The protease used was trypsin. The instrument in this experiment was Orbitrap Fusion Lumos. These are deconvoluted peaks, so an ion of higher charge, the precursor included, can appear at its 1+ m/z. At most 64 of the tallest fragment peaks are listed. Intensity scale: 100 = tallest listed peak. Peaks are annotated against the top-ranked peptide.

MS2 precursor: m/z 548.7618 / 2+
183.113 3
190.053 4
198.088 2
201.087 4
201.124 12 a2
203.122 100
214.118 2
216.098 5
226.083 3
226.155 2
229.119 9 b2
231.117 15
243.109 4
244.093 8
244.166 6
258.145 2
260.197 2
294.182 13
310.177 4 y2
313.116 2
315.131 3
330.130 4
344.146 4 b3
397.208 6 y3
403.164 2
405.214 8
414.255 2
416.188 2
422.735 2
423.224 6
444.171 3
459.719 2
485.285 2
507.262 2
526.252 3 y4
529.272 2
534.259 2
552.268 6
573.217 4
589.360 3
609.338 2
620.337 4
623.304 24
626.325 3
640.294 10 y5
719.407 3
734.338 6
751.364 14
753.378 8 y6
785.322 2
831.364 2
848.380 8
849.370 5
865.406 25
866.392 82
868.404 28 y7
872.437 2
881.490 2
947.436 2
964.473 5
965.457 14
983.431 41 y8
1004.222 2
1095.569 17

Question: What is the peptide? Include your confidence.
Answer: IDDLNESYK, 99%

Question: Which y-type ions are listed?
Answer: y2, y3, y4, y5, y6, y7 and y8.